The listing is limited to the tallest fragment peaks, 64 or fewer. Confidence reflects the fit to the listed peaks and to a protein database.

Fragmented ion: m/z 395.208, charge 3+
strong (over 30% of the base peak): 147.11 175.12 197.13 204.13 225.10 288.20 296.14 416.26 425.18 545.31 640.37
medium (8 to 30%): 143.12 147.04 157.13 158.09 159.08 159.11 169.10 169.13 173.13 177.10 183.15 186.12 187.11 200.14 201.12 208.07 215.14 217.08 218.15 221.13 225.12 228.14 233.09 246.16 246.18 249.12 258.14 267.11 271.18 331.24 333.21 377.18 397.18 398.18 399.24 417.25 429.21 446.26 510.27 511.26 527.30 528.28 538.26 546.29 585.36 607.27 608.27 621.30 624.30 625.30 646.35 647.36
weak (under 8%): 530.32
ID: SHAELTEQIR [very high]
PTMs: none; Elemental formula: C49H82N16O18; Intensity explained: 48%; Backbone bonds with an ion: 8 of 9; Protein: MIA SH3 domain ER export factor 3 (Mia3, A0ABK0LMS4); Species: Rattus norvegicus; Stretches of unproven order: S1-H2
Fragment assignments: 175.12 y1, 288.20 y2, 416.26 y3, 545.31 y4, 646.35 y5, 225.10 b2, 296.14 b3, 425.18 b4, 538.26 b5, 158.09 y1-NH3, 271.18 y2-NH3, 399.24 y3-NH3, 527.30 y4-H2O, 528.28 y4-NH3, 621.30 b6-H2O, 510.27 a5, 197.13 internal-LT-H2O, 215.14 internal-LT

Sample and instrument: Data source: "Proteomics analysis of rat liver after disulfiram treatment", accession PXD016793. Sample species: Rattus norvegicus. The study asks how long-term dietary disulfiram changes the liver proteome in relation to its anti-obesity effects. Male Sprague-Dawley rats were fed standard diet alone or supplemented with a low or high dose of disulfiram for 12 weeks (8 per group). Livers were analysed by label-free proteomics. Sample conditions: strain: Sprague-Dawley; material: liver; treatment: none (standard diet alone); dose: 0 mg/kg body weight; medium: standard diet; time: 12 weeks. Digestion was done with trypsin. How were the spectra acquired? On Q Exactive, using HCD.